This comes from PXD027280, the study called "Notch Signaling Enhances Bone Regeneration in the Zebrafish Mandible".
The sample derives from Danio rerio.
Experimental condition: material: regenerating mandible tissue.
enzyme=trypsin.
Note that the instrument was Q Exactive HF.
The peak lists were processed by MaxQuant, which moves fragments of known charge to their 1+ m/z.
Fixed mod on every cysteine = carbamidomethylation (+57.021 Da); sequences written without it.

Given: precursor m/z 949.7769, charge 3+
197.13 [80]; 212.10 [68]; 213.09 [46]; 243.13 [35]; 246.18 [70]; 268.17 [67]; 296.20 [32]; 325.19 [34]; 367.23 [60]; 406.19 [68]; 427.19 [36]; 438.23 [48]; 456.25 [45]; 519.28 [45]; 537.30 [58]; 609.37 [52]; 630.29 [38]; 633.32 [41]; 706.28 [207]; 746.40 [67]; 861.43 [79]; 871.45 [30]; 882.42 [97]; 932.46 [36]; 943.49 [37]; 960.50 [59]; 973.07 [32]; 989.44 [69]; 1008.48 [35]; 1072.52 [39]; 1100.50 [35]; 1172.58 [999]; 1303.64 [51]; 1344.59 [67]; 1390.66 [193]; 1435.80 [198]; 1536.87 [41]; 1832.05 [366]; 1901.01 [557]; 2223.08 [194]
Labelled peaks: PN internal 212.10, PD internal 213.09, PNI internal 325.19, y4 406.19, PDVD internal 427.19, DLNL internal 456.25, y5 519.28, y6 633.32, b6 706.28, y7 746.40, y8 861.43, y9 960.50, b9 989.44, y11 1172.58, y12 1303.64, b13 1344.59, y13 1390.66
Suggested sequence: SPEFNMPSVSGPNISMPDVDLNLN[Deamidated]GSK, 0.85
Elemental formula: C121H191N31O44S2
Monoisotopic mass: 2846.3103 Da
Intensity explained: 49%
From protein: AHNAK nucleoprotein (ahnak, F1QZ50)
Order not shown by the fragments: S1-M6, P7-V9, S10-N13, P17-D18, N24-K27